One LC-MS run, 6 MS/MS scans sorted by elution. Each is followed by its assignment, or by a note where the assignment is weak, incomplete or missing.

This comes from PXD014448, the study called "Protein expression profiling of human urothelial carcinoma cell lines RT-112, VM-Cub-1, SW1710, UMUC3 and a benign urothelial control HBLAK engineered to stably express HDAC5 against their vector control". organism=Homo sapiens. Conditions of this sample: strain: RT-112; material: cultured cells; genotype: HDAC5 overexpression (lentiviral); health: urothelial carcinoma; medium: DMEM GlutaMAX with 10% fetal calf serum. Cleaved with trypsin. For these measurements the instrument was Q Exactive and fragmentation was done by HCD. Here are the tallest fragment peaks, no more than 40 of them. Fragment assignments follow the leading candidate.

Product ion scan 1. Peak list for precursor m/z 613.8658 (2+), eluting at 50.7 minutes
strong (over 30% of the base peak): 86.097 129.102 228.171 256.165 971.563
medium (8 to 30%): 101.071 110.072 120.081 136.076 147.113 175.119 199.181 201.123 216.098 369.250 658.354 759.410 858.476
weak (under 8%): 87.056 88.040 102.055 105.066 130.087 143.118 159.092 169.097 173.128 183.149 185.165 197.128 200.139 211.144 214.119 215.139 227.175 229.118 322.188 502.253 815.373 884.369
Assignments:
  86.10 L/I immonium
  129.10 a1
  228.17 a2
  256.17 b2
  971.56 y11
  759.41 y9
  201.12 VT internal
  858.48 y10
  369.25 b3
  175.12 y1
  173.13 VT-28 internal
Putative peptide: [Carbamidomethyl]-VVLVTGAGAGLGR (speculative, 35%)

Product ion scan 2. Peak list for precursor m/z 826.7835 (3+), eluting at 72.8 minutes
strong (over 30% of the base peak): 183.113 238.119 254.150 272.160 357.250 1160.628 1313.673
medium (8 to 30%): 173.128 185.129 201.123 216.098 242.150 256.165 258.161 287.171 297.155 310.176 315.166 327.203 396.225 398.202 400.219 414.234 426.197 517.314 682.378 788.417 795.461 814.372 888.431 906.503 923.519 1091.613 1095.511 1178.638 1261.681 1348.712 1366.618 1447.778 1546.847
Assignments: nothing assigned
Putative peptide: none found

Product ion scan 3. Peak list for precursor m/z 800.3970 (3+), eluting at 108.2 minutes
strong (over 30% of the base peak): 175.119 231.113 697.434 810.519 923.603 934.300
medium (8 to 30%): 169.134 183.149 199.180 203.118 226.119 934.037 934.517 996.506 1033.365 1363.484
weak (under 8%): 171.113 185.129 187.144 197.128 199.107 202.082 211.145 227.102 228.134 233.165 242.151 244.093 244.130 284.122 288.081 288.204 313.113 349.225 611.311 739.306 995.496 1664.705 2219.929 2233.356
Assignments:
  697.43 y7
  923.60 y9
  810.52 y8
  175.12 y1
  934.30 b8
  226.12 PAG internal
  1033.37 b9
  1363.48 b12
  183.15 LP-28 internal
  242.15 AGI internal
  185.13 IA internal
  228.13 NL internal
  202.08 SN internal
  288.20 y2
  349.23 y7^2
  171.11 GI internal
  211.15 LP internal
Putative peptide: DRDN[Deamidated]DSDDVESNLLLPAGIALR (fair, 80%)

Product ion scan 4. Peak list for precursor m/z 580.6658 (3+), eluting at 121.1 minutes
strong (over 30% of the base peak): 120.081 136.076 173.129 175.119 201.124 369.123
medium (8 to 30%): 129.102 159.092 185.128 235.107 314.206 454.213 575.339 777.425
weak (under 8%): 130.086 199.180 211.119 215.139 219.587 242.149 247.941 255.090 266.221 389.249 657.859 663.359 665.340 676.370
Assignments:
  173.13 a2
  136.08 Y immonium
  201.12 b2
  175.12 y1
  777.43 y6
  159.09 W immonium
  235.11 AY internal
  185.13 IA internal
  314.21 b3
  575.34 y4
  389.25 y3
  676.37 y5
  215.14 LT internal
Putative peptide: SLIAYLTTVTTWTIR picked at isotope +1 (firm, 99%)
Protein's organism: Homo sapiens

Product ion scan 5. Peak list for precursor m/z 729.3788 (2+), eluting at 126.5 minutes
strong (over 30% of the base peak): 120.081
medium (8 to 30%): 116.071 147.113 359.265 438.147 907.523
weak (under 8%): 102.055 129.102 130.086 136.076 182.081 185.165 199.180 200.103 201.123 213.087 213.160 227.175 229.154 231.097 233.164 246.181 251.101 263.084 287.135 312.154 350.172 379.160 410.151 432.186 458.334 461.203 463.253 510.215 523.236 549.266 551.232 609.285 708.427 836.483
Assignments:
  120.08 F immonium
  438.15 b3
  147.11 y1
  907.52 y8
  359.27 y3
  136.08 Y immonium
  246.18 y2
  130.09 y1-17
  708.43 y6
  350.17 SYV internal
  129.10 y1-18
  551.23 b4
  213.16 VL internal
  836.48 y7
  251.10 SY internal
  185.17 VL-28 internal
  463.25 SYVL internal
  458.33 y4
  263.08 a2
  200.10 AQ internal
  523.24 a4
  229.15 y2-17
  410.15 a3
  379.16 QSY internal
  287.14 AQS internal
Putative peptide: C[Pyro-carbamidomethyl]FFIAQSYVLVK (fair, 70%)

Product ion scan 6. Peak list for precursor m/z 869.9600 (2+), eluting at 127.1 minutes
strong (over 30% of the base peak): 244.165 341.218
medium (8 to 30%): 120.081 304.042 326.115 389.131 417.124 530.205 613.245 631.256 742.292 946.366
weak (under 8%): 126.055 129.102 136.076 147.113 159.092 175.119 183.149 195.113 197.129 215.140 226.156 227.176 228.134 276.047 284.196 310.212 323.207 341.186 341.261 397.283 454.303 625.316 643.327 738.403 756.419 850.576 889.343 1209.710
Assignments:
  341.22 y3
  244.17 y2
  304.04 b2
  417.12 b3
  631.26 b5
  613.25 b5-18
  530.21 b4
  946.37 b8
  389.13 a3
  742.29 b6-18
  147.11 y1
  129.10 y1-18
  454.30 y4
  276.05 a2
  889.34 b7
  284.20 GLL internal
  215.14 LT internal
  397.28 y7^2
  226.16 y2-18
  227.18 IL internal
  323.21 y3-18
  195.11 PP internal
  197.13 LT-18 internal
  850.58 y8
  1209.71 y11
Putative peptide: C[Pyro-carbamidomethyl]C[Carbamidomethyl]ILTEEGLLLIPPK (good, 90%)
Protein's organism: Homo sapiens